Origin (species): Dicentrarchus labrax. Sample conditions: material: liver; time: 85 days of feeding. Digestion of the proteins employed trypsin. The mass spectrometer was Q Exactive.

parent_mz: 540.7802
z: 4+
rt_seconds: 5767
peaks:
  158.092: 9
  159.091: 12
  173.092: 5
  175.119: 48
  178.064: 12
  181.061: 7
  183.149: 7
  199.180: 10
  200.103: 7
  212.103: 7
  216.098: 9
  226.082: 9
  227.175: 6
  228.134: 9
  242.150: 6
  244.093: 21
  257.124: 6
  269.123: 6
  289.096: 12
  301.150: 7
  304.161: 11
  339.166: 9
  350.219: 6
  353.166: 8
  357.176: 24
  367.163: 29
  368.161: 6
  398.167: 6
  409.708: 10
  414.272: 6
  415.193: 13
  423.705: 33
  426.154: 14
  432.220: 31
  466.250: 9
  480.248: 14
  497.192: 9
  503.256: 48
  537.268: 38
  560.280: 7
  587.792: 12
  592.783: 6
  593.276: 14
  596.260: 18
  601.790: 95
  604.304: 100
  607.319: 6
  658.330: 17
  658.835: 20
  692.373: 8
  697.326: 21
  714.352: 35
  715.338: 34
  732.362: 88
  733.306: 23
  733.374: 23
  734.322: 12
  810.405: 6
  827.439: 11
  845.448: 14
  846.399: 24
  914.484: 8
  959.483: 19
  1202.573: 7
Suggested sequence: C(cam)QHAVHLINELIQTAQER 0.99
Calculated monoisotopic mass: 2159.0906 Da
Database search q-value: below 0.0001
Precursor neutral mass: 2159.092 Da
Stretches of unproven order: C1-Q2
Identified fragments: 158.092: y1-NH3; 173.092: int TA; 175.119: y1; 199.180: int LI-CO; 200.103: int AQ; 216.098: int NE-CO; 226.082: int NE-H2O; 227.175: int LI; 228.134: int IN; 242.150: int IQ; 244.093: int NE; 289.096: b2; 301.150: int QTA; 304.161: y2; 339.166: int INE-H2O; 350.219: int VHL; 357.176: int INE; 367.163: b6++; 415.193: y3-NH3; 423.705: b7++; 426.154: b3; 432.220: y3; 480.248: b8++; 497.192: b4; 503.256: y4; 537.268: b9++; 592.783: b10-H2O++; 593.276: b10-NH3++; 596.260: b5; 601.790: b10++; 604.304: y5; 658.330: b11++; 658.835: b11++ iso1; 714.352: y6-H2O; 715.338: y6-NH3; 732.362: y6; 827.439: y7-H2O; 845.448: y7; 846.399: b7; 959.483: b8; 1202.573: b10